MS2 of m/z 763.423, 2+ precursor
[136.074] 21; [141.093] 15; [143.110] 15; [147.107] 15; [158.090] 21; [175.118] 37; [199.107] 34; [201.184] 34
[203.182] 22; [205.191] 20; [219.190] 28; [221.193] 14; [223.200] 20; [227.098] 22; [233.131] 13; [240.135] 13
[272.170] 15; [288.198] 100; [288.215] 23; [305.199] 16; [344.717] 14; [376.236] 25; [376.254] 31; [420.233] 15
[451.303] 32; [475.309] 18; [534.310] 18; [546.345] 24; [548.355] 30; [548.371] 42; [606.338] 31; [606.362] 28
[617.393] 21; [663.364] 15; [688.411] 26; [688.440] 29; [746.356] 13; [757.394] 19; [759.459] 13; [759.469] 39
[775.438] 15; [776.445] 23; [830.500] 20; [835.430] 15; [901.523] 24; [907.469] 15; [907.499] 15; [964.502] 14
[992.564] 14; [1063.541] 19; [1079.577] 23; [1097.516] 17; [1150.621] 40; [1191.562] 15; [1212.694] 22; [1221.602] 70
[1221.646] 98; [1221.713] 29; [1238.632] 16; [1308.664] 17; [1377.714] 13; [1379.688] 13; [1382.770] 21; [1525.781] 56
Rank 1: (itraq8)-AASELLYADLR
ID confidence: strong, 90%
Modified residues: an iTRAQ 8-plex tag on the N-terminus
Calculated mass: 1524.8455 Da
Explained intensity: 20%
Bond coverage: 7 of 10
Protein's organism: Felis catus
Observed mass: 1524.831 Da
Order not fixed by the main ion series: L6-D9
Assigned peaks:
Y immonium: 136.074
y1-17: 158.090
y1: 175.118
y2: 288.198
b1: 376.254
b3: 534.310
b4: 663.364
b5: 776.445
y9: 1079.577
y10: 1150.621

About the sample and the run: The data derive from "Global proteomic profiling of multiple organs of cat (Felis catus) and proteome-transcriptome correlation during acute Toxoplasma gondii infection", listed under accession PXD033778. Sample species: Felis catus. Recorded for this sample: time: 7 days post-infection. Enzyme used for proteolysis: trypsin. Data were collected on TripleTOF 5600.